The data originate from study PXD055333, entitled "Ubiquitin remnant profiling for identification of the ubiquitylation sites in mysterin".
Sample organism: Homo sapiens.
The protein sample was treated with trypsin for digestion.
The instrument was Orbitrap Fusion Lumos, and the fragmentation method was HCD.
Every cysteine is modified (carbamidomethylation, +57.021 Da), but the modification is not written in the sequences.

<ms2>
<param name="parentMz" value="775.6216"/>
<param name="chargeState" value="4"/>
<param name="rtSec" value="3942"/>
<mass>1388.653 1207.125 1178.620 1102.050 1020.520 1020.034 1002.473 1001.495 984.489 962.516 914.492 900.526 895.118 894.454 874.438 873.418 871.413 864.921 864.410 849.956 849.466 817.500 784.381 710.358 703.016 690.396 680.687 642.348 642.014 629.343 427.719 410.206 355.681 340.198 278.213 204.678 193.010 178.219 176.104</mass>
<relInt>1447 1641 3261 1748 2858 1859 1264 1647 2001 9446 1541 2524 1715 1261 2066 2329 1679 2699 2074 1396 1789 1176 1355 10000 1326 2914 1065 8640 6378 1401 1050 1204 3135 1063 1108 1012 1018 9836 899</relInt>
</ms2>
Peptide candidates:
#1 SPTAALNESLVECPK(gg)CNIQYPATEHR 90%
Modifications: a diglycine remnant of ubiquitin on K15
Elemental formula: C130H207N39O45S2
Calculated monoisotopic mass: 3098.4550 Da
Precursor mass error: +0.7 ppm
Bond coverage: 8 of 25
From protein: Centrosomal protein of 55 kDa (CEP55, Q53EZ4)
Order not fixed by the main ion series: S1-E8, V11-C13, P14-K15, N17-Q19, P21-R26
Fragment matches:
y6(2+) 355.681
y10(3+) 410.206
y6 710.358
b8 784.381
y13(2+) 864.410
b9 871.413
y7 873.418
b10 984.489
y11 1388.653